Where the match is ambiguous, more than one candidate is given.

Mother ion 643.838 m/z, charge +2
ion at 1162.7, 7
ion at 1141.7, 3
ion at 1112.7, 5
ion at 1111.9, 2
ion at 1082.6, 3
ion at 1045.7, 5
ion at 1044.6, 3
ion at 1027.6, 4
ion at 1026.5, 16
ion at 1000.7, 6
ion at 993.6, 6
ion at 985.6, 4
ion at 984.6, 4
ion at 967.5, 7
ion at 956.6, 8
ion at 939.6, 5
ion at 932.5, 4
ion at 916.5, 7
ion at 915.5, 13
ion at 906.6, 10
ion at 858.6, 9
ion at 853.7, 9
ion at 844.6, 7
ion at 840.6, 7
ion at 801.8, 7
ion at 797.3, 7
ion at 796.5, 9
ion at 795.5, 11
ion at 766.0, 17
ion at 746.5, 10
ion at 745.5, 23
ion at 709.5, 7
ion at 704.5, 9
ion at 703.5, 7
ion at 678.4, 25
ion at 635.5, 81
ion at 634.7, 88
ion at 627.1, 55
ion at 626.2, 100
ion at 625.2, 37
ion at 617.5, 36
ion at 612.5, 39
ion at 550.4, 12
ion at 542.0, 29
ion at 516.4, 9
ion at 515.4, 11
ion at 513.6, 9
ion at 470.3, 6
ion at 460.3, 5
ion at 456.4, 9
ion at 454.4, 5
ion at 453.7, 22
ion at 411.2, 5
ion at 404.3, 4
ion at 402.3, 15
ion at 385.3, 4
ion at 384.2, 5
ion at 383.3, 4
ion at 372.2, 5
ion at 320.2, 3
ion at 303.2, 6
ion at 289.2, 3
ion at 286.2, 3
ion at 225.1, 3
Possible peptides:
  (ac)-SLEGLQTNVQR	leaning
Peaks accounted for:
634.7,parent-H2O²⁺
617.5,y5
745.5,y6
1026.5,y9-H2O
402.3,y3
915.5,y8
746.5,y6+i
858.6,y7
956.6,a9
916.5,y8+i
840.6,y7-H2O
967.5,b9-NH3
303.2,y2
1112.7,b10
384.2,y3-H2O
372.2,b3
411.2,b4-H2O
984.6,b9
1044.6,y9
225.1,b2-H2O
286.2,y2-NH3

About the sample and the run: The sample was sourced from Arabidopsis thaliana. The peptides result from digestion with trypsin. Acquisition instrument: LTQ Orbitrap Velos. Expect fragment mass errors of up to 0.5 m/z.